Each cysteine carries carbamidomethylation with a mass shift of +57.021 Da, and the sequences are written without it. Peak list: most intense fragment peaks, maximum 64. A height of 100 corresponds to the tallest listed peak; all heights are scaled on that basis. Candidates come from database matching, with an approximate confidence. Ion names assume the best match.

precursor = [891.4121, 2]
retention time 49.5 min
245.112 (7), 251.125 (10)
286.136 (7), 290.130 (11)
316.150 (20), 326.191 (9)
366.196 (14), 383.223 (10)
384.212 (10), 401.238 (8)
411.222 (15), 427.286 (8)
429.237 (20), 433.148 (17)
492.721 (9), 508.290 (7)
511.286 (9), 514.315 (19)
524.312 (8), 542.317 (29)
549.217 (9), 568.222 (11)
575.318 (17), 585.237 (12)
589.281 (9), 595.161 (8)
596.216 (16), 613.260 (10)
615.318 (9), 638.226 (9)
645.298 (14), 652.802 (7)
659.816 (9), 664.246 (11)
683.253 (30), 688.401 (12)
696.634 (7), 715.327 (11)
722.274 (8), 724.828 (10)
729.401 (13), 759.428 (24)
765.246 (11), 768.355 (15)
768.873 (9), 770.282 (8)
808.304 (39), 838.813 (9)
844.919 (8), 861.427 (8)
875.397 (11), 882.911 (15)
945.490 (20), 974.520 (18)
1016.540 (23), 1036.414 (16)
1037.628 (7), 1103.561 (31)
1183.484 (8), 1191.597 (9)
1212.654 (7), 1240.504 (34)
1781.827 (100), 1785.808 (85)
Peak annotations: 549.217 (y5); 664.246 (y6); 808.304 (y8); 1036.414 (y10); 1183.484 (y11); 1240.504 (y12); 316.150 (b3); 429.237 (b4); 542.317 (b5); 861.427 (b8); 974.520 (b9); 724.828 (y14-H2O++); 768.355 (y15-H2O++); 411.222 (b4-H2O); 524.312 (b5-H2O); 401.238 (a4); 882.911 (precursor-NH3++)
Possible peptides:
* IDSLLGFDLSGDGSDDR, probability 0.99
PTMs: none; Explained intensity: 28%; Bonds covered: 9 of 16; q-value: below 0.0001; Protein match: Flagellar motor switch protein FliM (fliM, B8GXB5); Organism: Caulobacter vibrioides; Precursor neutral mass: 1780.810 Da; Specificity: one end was not made by the enzyme

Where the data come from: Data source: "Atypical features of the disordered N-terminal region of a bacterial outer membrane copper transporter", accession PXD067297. The sample derives from Caulobacter vibrioides NA1000. Sample conditions: strain: NA1000; medium: PYE. Proteolysis was carried out with trypsin. Instrument: timsTOF Pro.